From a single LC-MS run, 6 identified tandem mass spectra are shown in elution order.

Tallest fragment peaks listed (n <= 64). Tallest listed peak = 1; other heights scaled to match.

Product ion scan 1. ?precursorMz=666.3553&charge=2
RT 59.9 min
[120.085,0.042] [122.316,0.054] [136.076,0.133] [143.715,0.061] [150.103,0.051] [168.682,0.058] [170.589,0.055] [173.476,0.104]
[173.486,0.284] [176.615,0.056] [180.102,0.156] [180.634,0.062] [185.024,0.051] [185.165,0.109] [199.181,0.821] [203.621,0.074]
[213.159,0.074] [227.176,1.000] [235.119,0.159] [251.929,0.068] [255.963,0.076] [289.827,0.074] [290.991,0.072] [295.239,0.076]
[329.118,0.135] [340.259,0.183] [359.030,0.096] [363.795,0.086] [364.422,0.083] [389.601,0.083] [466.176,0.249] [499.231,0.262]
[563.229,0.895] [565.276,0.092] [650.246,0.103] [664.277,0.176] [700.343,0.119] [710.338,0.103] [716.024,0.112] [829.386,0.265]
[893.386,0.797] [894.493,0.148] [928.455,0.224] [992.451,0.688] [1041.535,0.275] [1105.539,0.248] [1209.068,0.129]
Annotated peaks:
329.118,y2+
466.176,y3+
563.229,y4+
664.277,y5+
893.386,y7+
992.451,y8+
1105.539,y9+
227.176,b2+
340.259,b3+
499.231,y4-CH4SO+
829.386,y7-CH4SO+
928.455,y8-CH4SO+
1041.535,y9-CH4SO+
199.181,a2+
185.165,int(IV-CO)
213.159,int(IV)
235.119,int(PH)
136.076,Imm-Y
Rank 1: ILIVTQTPHYM[Oxidation] (0.99)
Elemental formula: C61H98N14O17S

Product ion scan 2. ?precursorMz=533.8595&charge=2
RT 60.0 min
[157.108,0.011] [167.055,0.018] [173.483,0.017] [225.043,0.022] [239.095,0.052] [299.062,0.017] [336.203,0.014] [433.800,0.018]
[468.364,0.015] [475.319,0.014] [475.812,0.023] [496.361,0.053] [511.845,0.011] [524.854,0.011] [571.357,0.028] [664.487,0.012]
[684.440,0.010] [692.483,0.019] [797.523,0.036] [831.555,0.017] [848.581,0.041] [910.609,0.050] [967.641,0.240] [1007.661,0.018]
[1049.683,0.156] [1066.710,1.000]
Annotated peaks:
571.357,y5+
684.440,y6+
797.523,y7+
910.609,y8+
496.361,b4+
692.483,b6+
848.581,b7+
475.319,b8++
831.555,b7-NH3+
468.364,a4+
664.487,a6+
524.854,prec-H2O++
1066.710,prec+
Rank 1: RLLIPVRTV (0.90)
Elemental formula: C49H91N15O11

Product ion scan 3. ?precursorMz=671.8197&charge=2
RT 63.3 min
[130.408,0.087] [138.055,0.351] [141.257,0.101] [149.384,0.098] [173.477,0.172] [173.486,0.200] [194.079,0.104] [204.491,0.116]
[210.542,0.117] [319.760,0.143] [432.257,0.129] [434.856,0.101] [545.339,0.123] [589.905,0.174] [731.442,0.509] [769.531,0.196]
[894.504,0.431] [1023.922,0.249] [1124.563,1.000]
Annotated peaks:
432.257,y4+
545.339,y5+
731.442,y7+
894.504,y8+
1124.563,y10+
Rank 1: AM[Oxidation]DDYSVIGRSL (0.90)
Elemental formula: C56H91N15O21S

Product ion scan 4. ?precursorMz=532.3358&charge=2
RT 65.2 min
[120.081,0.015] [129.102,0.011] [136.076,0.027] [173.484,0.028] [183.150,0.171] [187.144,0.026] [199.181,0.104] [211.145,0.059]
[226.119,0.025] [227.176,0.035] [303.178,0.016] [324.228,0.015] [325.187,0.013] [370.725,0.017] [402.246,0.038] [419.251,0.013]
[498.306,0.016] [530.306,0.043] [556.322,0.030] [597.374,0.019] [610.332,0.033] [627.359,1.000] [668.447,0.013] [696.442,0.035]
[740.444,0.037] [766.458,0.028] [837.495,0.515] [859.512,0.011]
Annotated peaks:
530.306,y6+
627.359,y7+
740.444,y8+
370.725,y8++
837.495,y9+
419.251,y9++
227.176,b2+
324.228,b3+
610.332,y7-NH3+
199.181,a2+
183.150,int(LP-CO)
211.145,int(LP)
Rank 1: LLPLPRGAGGL (0.90)
Elemental formula: C49H86N14O12

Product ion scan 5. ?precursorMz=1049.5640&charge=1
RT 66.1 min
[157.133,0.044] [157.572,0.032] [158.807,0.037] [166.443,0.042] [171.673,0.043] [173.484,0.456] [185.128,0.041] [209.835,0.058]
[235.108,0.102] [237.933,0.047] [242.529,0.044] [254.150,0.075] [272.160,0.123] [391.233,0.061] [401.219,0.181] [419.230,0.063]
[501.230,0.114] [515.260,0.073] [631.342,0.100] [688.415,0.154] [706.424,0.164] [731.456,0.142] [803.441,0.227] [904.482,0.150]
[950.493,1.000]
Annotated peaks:
631.342,y5+
185.128,b2+
272.160,b3+
419.230,b4+
688.415,b6+
803.441,b7+
501.230,y4-NH3+
401.219,b4-H2O+
157.133,a2+
391.233,a4+
Rank 1: ALSFIRDEV (0.99)
Elemental formula: C47H76N12O15

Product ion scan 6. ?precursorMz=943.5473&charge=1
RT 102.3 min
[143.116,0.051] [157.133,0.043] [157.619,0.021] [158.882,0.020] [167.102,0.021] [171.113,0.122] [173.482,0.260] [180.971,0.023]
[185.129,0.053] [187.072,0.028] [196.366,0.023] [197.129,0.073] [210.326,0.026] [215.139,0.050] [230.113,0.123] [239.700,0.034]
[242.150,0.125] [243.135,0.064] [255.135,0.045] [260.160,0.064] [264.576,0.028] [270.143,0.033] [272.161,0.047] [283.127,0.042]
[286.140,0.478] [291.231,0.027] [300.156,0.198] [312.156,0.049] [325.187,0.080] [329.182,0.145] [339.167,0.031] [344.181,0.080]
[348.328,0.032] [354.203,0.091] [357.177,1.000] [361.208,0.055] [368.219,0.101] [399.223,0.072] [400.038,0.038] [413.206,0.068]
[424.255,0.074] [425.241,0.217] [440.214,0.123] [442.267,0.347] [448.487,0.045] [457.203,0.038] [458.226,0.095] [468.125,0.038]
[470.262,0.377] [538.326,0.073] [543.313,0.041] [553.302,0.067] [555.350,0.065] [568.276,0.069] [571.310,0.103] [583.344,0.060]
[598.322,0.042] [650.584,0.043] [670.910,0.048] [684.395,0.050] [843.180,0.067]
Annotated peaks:
260.160,y2+
361.208,y3+
171.113,b2+
286.140,b3+
357.177,b4+
470.262,b5+
583.344,b6+
684.395,b7+
242.150,y2-H2O+
339.167,b4-H2O+
143.116,a2+
329.182,a4+
442.267,a5+
555.350,a6+
300.156,int(LDA)
Rank 1: GLDAIITQL (0.99)
Elemental formula: C42H74N10O14

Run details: Taxon: Homo sapiens. Sample details: run type: fraction series; strain: SK-N-MC expressing HLA-A*02:01; material: cells; health: Ewing sarcoma; treatment: untreated; extract: HLA class I peptides (bb7.2 immunoprecipitation); fraction: 2. Take into account that no protease digestion was applied to these peptides. For these measurements the instrument was Orbitrap Fusion.